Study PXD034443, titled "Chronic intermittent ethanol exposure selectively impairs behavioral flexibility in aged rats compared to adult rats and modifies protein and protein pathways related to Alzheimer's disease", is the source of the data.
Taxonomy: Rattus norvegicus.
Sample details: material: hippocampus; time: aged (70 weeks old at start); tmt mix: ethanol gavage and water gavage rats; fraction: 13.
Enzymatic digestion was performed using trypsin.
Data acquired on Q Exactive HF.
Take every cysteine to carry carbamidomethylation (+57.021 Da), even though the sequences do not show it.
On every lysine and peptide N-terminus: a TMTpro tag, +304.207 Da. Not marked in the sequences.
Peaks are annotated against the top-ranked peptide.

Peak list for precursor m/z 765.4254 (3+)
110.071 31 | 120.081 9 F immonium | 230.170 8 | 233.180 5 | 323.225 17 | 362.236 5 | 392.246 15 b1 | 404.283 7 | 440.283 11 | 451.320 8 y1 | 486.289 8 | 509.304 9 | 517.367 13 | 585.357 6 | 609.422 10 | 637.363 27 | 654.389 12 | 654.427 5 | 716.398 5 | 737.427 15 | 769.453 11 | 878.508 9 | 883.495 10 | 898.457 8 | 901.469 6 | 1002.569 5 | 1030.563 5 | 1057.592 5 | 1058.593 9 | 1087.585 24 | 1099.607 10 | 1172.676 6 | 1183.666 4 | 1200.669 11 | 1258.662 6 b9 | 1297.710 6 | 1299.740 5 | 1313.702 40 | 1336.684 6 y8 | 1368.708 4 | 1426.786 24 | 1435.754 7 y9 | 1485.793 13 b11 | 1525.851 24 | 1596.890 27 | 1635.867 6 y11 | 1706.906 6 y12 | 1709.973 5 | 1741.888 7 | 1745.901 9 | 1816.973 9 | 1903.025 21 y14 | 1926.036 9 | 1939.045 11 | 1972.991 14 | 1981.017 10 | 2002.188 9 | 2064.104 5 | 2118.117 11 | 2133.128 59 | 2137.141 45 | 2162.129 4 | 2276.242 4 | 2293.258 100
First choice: SPVASIVYDLNPNFK plus a sodium ion in place of a proton (+21.982 Da), site not determined (tentative)
Observed mass: 2293.254 Da